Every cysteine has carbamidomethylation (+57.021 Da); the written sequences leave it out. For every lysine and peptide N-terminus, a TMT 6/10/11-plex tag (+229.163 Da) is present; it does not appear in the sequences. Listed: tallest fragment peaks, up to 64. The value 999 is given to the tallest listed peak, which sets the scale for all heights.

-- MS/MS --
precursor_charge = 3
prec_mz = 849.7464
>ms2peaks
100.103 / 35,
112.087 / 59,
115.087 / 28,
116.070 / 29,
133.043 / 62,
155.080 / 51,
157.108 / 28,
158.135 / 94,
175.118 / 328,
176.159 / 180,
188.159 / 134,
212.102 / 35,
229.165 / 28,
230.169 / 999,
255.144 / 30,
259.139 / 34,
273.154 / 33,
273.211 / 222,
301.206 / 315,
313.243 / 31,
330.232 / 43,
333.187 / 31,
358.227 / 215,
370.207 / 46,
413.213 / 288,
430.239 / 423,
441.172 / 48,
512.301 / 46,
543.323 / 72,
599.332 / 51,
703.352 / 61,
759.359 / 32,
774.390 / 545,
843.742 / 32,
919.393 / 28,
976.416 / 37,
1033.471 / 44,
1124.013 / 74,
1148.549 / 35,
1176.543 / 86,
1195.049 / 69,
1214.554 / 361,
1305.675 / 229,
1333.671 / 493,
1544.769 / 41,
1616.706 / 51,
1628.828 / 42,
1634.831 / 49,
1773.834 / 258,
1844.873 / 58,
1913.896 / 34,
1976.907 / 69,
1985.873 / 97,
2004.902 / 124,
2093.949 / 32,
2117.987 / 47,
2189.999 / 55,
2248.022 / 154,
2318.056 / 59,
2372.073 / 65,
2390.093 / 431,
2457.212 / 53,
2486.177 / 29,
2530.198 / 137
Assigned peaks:
y1 175.118
y3 333.187
y4 430.239
y5 543.323
y6 703.352
y7 774.390
y11 1214.554
y13 1628.828
y18 2189.999
y19 2+ 1124.013
b1 301.206
b2 358.227
b4 512.301
b5 599.332
b6 759.359
b7 919.393
b8 976.416
b9 1333.671
b11 1544.769
b13 1773.834
b14 1844.873
b15 2004.902
b16 2117.987
y1-H2O 157.108
y2-NH3 259.139
y4-NH3 413.213
a1 273.211
a2 330.232
a9 1305.675
a15 1976.907
precursor-H2O 3+ 843.742
GP internal 155.080
PN internal 212.102
PNND internal 441.172
immonium R-NH3 112.087
immonium C(cam) 133.043
intact tag 230.169
Best match: AGPGSCCGKPNNDACLPGTR - almost certain, 99%
PTMs: only the fixed ones | Calculated mass: 2546.2194 Da | Share of listed intensity explained: 74% | Backbone bonds with an ion: 15 of 19 | Protein: Tetraspanin (NEMVEDRAFT_v1g233752, A7SZI2) | Position in protein: 161-180 | Neutral mass: 2546.217 Da

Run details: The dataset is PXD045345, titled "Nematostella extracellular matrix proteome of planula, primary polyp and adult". Source organism: Nematostella vectensis. Conditions of this sample: material: decellularized mesoglea (extracellular matrix). Digestion of the proteins employed trypsin. The measurements were made on Q Exactive.